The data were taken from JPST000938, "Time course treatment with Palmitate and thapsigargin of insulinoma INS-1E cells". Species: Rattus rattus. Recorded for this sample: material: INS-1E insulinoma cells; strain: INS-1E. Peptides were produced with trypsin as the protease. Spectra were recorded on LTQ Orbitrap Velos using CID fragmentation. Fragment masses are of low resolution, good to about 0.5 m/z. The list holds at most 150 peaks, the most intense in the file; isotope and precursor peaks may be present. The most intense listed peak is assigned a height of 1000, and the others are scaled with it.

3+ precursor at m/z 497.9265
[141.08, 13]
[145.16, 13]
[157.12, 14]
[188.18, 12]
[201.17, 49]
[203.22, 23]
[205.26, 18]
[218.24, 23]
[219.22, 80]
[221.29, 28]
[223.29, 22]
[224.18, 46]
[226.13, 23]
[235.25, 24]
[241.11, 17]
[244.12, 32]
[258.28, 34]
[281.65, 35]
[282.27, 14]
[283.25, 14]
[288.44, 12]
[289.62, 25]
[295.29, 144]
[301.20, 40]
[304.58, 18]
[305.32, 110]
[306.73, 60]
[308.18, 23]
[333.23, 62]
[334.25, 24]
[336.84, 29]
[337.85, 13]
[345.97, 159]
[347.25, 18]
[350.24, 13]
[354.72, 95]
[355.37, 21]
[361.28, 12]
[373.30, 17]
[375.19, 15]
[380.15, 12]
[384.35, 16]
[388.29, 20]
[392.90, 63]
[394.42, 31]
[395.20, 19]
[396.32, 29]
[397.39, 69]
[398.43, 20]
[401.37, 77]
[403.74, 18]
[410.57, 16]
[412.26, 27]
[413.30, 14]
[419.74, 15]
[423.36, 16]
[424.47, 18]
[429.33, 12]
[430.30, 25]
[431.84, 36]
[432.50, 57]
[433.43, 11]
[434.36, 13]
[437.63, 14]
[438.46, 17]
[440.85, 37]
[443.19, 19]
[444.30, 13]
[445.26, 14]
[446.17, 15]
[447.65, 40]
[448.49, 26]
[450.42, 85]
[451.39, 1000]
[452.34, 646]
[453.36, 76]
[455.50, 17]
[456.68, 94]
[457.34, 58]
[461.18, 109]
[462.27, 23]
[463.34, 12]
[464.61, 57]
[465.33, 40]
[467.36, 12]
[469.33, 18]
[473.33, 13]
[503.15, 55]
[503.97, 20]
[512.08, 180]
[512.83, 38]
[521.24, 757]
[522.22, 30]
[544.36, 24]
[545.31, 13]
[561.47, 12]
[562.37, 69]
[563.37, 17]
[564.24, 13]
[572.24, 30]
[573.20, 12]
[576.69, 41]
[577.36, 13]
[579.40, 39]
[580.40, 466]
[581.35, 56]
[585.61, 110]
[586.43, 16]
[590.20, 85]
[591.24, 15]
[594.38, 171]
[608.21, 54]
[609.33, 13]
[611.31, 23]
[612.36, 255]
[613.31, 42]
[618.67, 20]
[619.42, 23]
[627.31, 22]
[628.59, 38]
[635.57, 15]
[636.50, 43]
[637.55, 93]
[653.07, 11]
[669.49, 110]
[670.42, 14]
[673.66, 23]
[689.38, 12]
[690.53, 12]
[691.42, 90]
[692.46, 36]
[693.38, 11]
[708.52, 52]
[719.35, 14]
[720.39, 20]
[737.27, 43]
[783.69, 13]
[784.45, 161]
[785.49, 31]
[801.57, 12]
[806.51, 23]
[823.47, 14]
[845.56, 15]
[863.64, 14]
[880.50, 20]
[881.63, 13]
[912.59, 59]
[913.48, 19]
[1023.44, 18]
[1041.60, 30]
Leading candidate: (itraq8)-FC(cam)GDQEK(itraq8) (prob. 99%)
Error: -4.8 ppm
Explained intensity: 44%
Backbone bonds with an ion: 5 of 6
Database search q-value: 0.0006
From protein: GDP-fucose protein O-fucosyltransferase 2 (Pofut2, D3ZUN5)
Residues: 525-531
Precursor neutral mass: 1490.758 Da
Residues whose order the peaks leave open: F1-C2
Interpreted peaks:
y3++	354.72
y4++	412.26
y5++	440.85
y1+	451.39
b5++	456.68
b6++ or y6++	521.24
y2-H2O+	562.37
y2-H2O+ M+1	563.37
y2+	580.40
y2+ M+1	581.35
b2-H2O+	594.38
b2+	612.36
b2+ M+1	613.31
b3+	669.49
b3+ M+1	670.42
y3-NH3+	691.42
y3-NH3+ M+1	692.46
y3+	708.52
b4+	784.45
b4+ M+1	785.49
b5+	912.59
b5+ M+1	913.48
b6+	1041.60